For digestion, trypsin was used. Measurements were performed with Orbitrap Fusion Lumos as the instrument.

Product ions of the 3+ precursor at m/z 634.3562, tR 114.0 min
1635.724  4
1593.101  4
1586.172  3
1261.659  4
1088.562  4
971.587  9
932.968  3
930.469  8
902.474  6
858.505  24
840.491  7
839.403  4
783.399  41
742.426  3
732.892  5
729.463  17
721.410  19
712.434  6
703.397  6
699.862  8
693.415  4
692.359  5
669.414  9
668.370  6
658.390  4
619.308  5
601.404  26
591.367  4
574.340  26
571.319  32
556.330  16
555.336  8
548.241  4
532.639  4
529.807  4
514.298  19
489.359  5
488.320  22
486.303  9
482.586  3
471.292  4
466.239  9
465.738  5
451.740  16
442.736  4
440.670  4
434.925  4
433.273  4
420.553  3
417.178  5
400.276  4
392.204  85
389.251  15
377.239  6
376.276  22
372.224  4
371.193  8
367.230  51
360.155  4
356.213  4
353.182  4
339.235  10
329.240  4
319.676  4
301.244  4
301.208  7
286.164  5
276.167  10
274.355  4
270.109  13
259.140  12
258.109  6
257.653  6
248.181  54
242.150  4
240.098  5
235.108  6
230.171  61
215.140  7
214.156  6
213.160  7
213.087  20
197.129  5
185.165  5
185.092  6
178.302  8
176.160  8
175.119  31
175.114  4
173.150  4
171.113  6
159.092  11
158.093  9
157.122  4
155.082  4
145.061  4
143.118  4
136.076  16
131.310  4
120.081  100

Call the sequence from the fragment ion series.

The precursor m/z of 634.3562 at charge 3+ translates to a neutral mass of 1900.047 Da.

y ladder (C-terminus first), start = water + proton (19.018):
y1 175.119: +156.101 = R
y2 276.167: +101.048 = T
y3 389.251: +113.084 = L/I
y4 488.320: +99.069 = V
y5 601.404: +113.084 = L/I
y6 729.463: +128.059 = Q
y7 858.505: +129.042 = E
y8 971.587: +113.082 = L/I
MH+ exceeds the last y ion by 929.47, corresponding to a gap of unknown composition

b ions in order from the N-terminus, measured from a proton (1.007):
b1 367.230: +366.223 = H with the terminal +229.16
b2 514.298: +147.068 = F
b3 571.319: +57.021 = G
b4 668.370: +97.051 = P
b5 783.399: +115.029 = D
b6 930.469: +147.070 = F

The peptide that matches is (+229.16)-HFGPDFLEQIVLTR, with a calculated mass of 1900.041 Da. The mass differences alone cannot distinguish L from I.

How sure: firm, 99%
Fragment matches: {"immonium F": 120.081, "internal GP": 155.082, "y1-NH3": 158.093, "y1": 175.119, "internal PD-CO": 185.092, "internal IV-CO": 185.165, "internal LT-H2O": 197.129, "internal PD": 213.087, "internal IV": 213.160, "internal QI-CO": 214.156, "internal LT": 215.140, "whole tag": 230.171, "internal EQ-H2O": 240.098, "internal QI": 242.150, "b2++": 257.653, "internal EQ": 258.109, "y2-NH3": 259.140, "internal GPD": 270.109, "y2": 276.167, "b3++": 286.164, "y5++": 301.208, "a1": 339.235, "internal LEQ-H2O": 353.182, "internal PDF": 360.155, "b1": 367.230, "internal LEQ": 371.193, "y3-NH3": 372.224, "y3": 389.251, "b5++": 392.204, "internal FGPD": 417.178, "b6++": 465.738, "y4-NH3": 471.292, "y8++": 486.303, "y4": 488.320, "b2": 514.298, "b3": 571.319, "y5": 601.404, "b4": 668.370, "y6-NH3": 712.434, "y6": 729.463, "b5": 783.399, "y7-H2O": 840.491, "y7": 858.505, "a6": 902.474, "b6": 930.469, "y8": 971.587}